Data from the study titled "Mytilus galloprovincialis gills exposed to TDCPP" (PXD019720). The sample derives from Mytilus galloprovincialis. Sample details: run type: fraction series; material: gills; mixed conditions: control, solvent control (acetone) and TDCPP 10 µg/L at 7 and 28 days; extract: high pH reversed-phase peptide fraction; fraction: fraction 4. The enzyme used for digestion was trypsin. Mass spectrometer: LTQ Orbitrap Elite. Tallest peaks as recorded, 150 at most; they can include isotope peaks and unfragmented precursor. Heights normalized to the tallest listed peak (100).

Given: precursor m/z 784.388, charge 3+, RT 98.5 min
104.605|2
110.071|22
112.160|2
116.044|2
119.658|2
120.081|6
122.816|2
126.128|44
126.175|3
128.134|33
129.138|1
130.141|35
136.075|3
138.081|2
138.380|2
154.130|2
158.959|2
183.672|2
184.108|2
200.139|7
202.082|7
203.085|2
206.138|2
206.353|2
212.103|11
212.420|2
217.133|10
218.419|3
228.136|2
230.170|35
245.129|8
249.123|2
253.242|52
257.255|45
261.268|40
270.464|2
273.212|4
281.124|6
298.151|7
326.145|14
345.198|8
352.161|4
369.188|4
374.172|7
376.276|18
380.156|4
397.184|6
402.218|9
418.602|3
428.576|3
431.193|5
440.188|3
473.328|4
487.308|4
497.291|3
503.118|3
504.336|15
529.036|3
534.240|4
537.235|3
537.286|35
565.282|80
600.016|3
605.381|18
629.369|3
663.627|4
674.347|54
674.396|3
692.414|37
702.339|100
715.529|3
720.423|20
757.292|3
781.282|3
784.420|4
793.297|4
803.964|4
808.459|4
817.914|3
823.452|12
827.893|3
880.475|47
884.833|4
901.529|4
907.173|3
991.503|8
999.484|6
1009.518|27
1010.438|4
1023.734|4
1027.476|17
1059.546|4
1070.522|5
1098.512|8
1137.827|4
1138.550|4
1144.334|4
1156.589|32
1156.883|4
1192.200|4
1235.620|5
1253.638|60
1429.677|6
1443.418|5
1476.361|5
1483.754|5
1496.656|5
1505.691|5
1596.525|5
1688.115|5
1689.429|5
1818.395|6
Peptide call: [TMT6plex]-DGYHPNNAPFEGMSTQK[TMT6plex]
Estimated probability: 99%
Close rivals: -
Modified residues: a TMT 6/10/11-plex tag on the N-terminus and a TMT 6/10/11-plex tag on K17
Chemical formula: C97[13C]8H157N25[15N]2O32S
Bonds covered: 14 of 16
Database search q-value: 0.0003
Source protein: Uncharacterized protein (MGAL_10B021404, A0A8B6H4Z9)
Species: Mytilus galloprovincialis
Observed mass: 2350.142 Da
Fragment annotation:
110.07  imm(H)
120.08  imm(F)
126.13  reporter
128.13  reporter
129.14  reporter
130.14  reporter
136.08  imm(Y)
184.11  int PN-CO
212.10  int PN
217.13  int PF-CO
230.17  whole tag
245.13  int PF
326.15  int PNN
345.20  b1
374.17  int PFE
376.28  y1
397.18  int PNNA
402.22  b2
431.19  int PFEG
487.31  y2-NH3
504.34  y2
537.29  a3
565.28  b3
605.38  y3
674.35  a4
674.40  y4-H2O
692.41  y4
702.34  b4
823.45  y5
880.48  y6
991.50  y7-H2O
999.48  a7
1009.52  y7
1027.48  b7
1070.52  a8
1098.51  b8
1156.59  y8
1235.62  y9-H2O
1253.64  y9